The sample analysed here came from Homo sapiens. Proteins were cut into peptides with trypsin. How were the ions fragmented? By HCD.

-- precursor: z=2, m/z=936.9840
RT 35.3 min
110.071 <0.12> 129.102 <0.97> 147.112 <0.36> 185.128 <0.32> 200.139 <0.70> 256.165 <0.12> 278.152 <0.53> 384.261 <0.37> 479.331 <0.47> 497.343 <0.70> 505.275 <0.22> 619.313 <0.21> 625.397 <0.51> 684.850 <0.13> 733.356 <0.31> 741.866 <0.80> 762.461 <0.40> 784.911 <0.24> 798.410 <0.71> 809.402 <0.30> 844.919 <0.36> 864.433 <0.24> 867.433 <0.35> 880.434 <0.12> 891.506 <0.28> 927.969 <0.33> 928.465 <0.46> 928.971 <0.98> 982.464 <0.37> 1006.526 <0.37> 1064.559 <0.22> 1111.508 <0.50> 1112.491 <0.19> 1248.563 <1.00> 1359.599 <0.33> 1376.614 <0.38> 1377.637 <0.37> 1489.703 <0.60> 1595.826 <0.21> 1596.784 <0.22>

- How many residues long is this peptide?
  Its length is 15 residues.

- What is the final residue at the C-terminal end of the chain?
  K, lysine.

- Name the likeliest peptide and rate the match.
  KVRLQHEDTFNNLMK
ID confidence: 90%
Close rivals: none in contention

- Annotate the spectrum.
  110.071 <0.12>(Imm-H) 129.102 <0.97>(y_1-18) 147.112 <0.36>(y_1) 185.128 <0.32>(unassigned) 200.139 <0.70>(unassigned) 256.165 <0.12>(unassigned) 278.152 <0.53>(y_2) 384.261 <0.37>(unassigned) 479.331 <0.47>(unassigned) 497.343 <0.70>(b_4) 505.275 <0.22>(y_4) 619.313 <0.21>(y_5) 625.397 <0.51>(unassigned) 684.850 <0.13>(b_11^2) 733.356 <0.31>(b_12-17^2) 741.866 <0.80>(b_12^2) 762.461 <0.40>(b_6) 784.911 <0.24>(unassigned) 798.410 <0.71>(b_13^2) 809.402 <0.30>(unassigned) 844.919 <0.36>(unassigned) 864.433 <0.24>(y_14-17^2) 867.433 <0.35>(y_7) 880.434 <0.12>(unassigned) 891.506 <0.28>(b_7) 927.969 <0.33>(parent-18^2) 928.465 <0.46>(parent-17^2) 928.971 <0.98>(parent-17^2 iso1) 982.464 <0.37>(y_8) 1006.526 <0.37>(b_8) 1064.559 <0.22>(unassigned) 1111.508 <0.50>(y_9) 1112.491 <0.19>(unassigned) 1248.563 <1.00>(y_10) 1359.599 <0.33>(y_11-17) 1376.614 <0.38>(y_11) 1377.637 <0.37>(unassigned) 1489.703 <0.60>(y_12) 1595.826 <0.21>(b_13) 1596.784 <0.22>(unassigned)

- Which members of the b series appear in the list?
  b4, b6, b7, b8, b11, b12 and b13.

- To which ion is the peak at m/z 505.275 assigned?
  You are looking at y_4 at m/z 505.275, which corresponds to the last 4 residues (NLMK), charge 1+.

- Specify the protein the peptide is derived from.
  Acetyl-coenzyme A thioesterase (ACOT12, Q8WYK0), residues 145 to 159.